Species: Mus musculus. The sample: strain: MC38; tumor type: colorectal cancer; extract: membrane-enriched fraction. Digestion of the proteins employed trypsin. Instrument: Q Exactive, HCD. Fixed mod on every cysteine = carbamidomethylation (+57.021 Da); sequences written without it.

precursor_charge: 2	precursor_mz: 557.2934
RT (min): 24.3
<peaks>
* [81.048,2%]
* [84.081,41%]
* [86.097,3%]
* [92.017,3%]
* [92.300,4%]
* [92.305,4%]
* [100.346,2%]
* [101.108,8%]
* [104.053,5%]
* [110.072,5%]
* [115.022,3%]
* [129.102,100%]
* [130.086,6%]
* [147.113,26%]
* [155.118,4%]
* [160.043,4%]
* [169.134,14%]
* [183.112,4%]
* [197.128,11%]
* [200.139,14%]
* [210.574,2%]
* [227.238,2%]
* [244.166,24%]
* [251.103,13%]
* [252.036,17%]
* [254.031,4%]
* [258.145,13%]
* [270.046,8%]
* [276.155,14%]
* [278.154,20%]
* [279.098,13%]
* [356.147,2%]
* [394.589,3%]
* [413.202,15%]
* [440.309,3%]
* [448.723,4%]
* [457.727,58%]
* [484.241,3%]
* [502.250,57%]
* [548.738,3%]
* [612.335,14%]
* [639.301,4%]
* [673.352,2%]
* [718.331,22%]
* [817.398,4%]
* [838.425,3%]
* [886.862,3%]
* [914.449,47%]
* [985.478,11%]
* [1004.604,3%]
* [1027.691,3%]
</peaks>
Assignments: 129.102 is y1-H2O | 457.727 is y8++ | 502.250 is y4 | 914.449 is y8 | 84.081 is K-NH3 immonium | 147.113 is y1 | 718.331 is y6 | 413.202 is int. PVTD | 276.155 is y2 | 200.139 is b2 | 169.134 is int. PV-CO | 612.335 is b6 | 258.145 is y2-H2O | 197.128 is int. PV | 985.478 is y9 | 101.108 is a1 | 130.086 is y1-NH3 | 183.112 is b2-NH3 | 817.398 is y7 | 448.723 is y8-H2O++ | 639.301 is int. PVTDPE | 484.241 is b9++ | 838.425 is b8 | 356.147 is int. PEE
Peptide: KAPVTDPEEK (0.99)
Modifications: none
Molecular formula: C48H80N12O18
Monoisotopic mass: 1112.5714 Da
Source protein: Sister chromatid cohesion protein PDS5 homolog B (Pds5b, Q4VA53)
Residues: 1217-1226
Observed mass: 1112.572 Da
Order taken from the database: T5-D6, P7-E8